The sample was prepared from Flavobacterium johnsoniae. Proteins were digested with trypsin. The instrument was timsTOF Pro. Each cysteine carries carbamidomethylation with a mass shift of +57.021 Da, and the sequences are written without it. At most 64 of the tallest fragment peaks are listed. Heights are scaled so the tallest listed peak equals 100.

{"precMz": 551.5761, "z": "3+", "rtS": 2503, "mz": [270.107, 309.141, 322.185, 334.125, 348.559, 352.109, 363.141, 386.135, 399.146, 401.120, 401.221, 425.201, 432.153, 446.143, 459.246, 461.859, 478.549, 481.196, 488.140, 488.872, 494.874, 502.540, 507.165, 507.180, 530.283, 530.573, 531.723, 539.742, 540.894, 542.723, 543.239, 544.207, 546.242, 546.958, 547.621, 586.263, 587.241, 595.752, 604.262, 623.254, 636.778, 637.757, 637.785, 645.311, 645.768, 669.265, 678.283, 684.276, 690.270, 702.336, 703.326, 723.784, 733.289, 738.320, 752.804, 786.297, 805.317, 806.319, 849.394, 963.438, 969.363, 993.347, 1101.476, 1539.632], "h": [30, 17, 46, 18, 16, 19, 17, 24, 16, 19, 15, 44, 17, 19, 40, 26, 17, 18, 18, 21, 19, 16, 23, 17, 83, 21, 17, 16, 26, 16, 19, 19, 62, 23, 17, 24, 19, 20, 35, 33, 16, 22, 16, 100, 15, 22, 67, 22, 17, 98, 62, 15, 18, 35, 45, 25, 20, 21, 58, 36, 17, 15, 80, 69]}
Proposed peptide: IGQM(+15.99)EN(+0.98)NFGDAHFR
Probability correct: 0.95
Lower-ranked matches: none close
Mods: oxidation on M4 and deamidation on N6
Theoretical neutral mass: 1651.7049 Da
Precursor mass error: +0.9 ppm
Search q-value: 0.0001
Protein match: Porin (SAMN05444388_101124, A0A1M5FVJ1)
Position in protein: 168-181
Organism: Flavobacterium johnsoniae
Precursor neutral mass: 1651.706 Da
What each peak is: 322.185 is y2+, 425.201 is y7++, 459.246 is y3+, 494.874 is y12+++, 530.283 is y4+, 539.742 is y9++, 595.752 is y10-NH3++, 604.262 is y10++, 645.311 is y5+, 669.265 is y11-NH3++, 690.270 is b6+, 702.336 is y6+, 733.289 is y12-NH3++, 786.297 is b7-H2O+, 849.394 is y7+, 963.438 is y8+, 1539.632 is y13+